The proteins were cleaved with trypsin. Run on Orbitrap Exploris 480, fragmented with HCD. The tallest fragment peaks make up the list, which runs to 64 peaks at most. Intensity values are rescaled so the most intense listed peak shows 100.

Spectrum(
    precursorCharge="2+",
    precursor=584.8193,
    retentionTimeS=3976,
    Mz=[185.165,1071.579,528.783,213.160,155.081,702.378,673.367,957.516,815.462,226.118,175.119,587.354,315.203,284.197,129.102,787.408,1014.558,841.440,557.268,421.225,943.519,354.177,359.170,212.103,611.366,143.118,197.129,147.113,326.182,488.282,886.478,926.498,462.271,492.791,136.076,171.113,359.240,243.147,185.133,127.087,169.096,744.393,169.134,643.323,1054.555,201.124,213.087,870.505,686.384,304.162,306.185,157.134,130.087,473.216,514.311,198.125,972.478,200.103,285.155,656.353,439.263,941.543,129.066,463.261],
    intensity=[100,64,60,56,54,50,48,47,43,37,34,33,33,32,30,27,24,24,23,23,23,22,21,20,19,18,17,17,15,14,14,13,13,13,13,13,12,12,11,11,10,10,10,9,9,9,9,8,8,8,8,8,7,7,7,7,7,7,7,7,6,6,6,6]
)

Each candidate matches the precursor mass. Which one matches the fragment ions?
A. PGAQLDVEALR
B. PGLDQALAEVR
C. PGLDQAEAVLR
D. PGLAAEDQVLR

PGAQLDVEALR, candidate A.

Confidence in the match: very high, 99%
Peaks accounted for: [(175.119, "y1"), (359.240, "y3"), (488.282, "y4"), (587.354, "y5"), (702.378, "y6"), (815.462, "y7"), (943.519, "y8"), (1014.558, "y9"), (1071.579, "y10"), (155.081, "b2"), (226.118, "b3"), (354.177, "b4"), (926.498, "y8-NH3"), (463.261, "y8-H2O^2"), (1054.555, "y10-NH3"), (127.087, "a2"), (198.125, "a3"), (326.182, "a4")]